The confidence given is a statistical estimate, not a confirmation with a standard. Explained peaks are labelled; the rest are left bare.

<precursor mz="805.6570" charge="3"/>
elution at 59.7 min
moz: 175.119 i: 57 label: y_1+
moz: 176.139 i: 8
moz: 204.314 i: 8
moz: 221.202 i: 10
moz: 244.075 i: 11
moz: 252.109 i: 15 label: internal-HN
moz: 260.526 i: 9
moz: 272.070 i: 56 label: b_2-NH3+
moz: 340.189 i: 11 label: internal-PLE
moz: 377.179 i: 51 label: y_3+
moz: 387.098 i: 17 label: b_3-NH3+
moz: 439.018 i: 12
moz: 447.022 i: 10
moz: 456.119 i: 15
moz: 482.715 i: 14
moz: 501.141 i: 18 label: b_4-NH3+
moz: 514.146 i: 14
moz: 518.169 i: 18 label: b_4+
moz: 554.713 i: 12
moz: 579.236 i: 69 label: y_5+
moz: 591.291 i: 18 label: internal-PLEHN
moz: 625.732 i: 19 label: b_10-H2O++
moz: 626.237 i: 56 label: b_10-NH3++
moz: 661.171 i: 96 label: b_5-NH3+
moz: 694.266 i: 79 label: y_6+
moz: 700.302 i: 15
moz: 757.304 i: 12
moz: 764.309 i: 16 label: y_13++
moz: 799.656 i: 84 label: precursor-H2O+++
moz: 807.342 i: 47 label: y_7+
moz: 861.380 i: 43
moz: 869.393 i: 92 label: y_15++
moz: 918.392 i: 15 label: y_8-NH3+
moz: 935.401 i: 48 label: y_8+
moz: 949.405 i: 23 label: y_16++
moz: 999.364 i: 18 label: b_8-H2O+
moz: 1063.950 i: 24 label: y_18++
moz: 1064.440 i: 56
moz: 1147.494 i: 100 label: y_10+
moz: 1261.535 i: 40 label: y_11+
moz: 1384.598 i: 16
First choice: QC(cam)DNC(cam)PLEHNPDQLDSDSDR (confidence 99%)
Mods: carbamidomethylation on C2 and carbamidomethylation on C5
Chemical formula: C93H143N31O41S2
Calculated monoisotopic mass: 2413.9499 Da
Mass error: -0.3 ppm
Matched intensity: 80%
Protein's organism: Homo sapiens
Order taken from the database: Q1-C2, D3-N4, P6-L7, E8-H9, P11-D12, S16-D17, S18-D19

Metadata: Source species: Homo sapiens. The sample: strain: OVCAR433; material: exosomes from cell culture; health: epithelial ovarian cancer; method: Q Exactive LC-MS/MS. The data were collected using HCD fragmentation.